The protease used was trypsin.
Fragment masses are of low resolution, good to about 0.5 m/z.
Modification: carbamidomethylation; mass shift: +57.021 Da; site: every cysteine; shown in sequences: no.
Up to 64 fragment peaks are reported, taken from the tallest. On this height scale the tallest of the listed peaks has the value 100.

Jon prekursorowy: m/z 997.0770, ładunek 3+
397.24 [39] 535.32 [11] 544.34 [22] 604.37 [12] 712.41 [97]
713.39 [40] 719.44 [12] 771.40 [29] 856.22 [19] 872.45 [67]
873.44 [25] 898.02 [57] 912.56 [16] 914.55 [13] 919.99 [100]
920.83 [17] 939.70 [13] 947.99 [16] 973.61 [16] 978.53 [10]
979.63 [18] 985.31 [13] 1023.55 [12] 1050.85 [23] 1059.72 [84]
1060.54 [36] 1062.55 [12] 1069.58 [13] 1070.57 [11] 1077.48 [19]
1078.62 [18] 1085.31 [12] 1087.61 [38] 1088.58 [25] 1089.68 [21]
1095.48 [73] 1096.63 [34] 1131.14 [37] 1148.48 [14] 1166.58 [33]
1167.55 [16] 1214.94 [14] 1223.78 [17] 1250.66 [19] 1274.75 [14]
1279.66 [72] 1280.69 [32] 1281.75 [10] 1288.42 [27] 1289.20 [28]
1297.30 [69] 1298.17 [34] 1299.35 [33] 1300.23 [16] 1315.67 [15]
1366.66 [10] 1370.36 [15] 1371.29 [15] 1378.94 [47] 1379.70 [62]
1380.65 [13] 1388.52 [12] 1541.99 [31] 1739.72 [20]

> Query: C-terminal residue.
Lysine (K).

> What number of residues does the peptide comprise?
26 residues.

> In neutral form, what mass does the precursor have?
2988.209 Da = 3 × (m/z − 1.00728).

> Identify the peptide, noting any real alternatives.
1. TLCGGDTCMVALSDEEYNTCPAFYSK: 99%

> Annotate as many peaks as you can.
397.24: y3, 544.34: y4, 604.37: b6, 712.41: y6, 713.39: y6 M+1, 856.22: y14^2+, 872.45: y7, 873.44: y7 M+1, 912.56: y15^2+, 947.99: y16^2+, 973.61: y8, 1059.72: b19^2+, 1069.58: y9-H2O, 1077.48: b10-H2O, 1087.61: y9, 1088.58: y9 M+1, 1095.48: b10, 1096.63: b10 M+1, 1148.48: b11-H2O, 1166.58: b11, 1167.55: b11 M+1, 1223.78: b22^2+, 1250.66: y10, 1279.66: b12 or y22^2+, 1297.30: b23^2+, 1366.66: b13, 1378.94: b24^2+, 1379.70: y11, 1380.65: y11 M+1, 1388.52: y24^2+, 1739.72: b16

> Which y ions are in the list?
y3, y4, y6, y7, y8, y9, y10, y11, y14, y15, y16 and y24.

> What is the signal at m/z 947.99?
m/z 947.99 is identified as y16^2+, representing the last 16 residues (ALSDEEYNTCPAFYSK), charge 2+.